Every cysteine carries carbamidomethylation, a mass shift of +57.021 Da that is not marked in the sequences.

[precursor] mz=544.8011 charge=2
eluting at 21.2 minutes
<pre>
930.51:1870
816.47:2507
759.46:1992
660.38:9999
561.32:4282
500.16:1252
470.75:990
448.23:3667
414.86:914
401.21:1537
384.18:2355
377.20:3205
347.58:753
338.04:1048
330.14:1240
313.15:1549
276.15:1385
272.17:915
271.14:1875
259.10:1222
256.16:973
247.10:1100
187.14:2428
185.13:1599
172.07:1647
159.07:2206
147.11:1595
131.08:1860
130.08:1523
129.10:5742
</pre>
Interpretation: ASNGVVIATEK (prob. 99%)
Mods: none
Formula: C46H81N13O17
Precursor error: +0.3 ppm
Bonds covered: 9 of 10
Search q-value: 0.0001
Residues the ladder does not order: A1-S2
Assigned peaks: 129.10: y1-H2O | 130.08: y1-NH3 | 131.08: a2 | 147.11: y1 | 159.07: b2 | 172.07: internal NG | 185.13: internal IA | 259.10: internal SNG | 271.14: internal NGV | 276.15: y2 | 330.14: b4 | 377.20: y3 | 448.23: y4 | 561.32: y5 | 660.38: y6 | 759.46: y7 | 816.47: y8 | 930.51: y9

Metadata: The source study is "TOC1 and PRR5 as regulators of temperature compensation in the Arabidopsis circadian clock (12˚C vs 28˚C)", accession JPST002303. Organism: Arabidopsis thaliana. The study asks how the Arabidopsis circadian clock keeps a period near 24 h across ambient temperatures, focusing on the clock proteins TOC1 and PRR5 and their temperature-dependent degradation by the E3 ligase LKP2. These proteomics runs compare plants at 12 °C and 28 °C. The protease used was trypsin. Mass spectrometer Orbitrap Exploris 480, fragmentation HCD.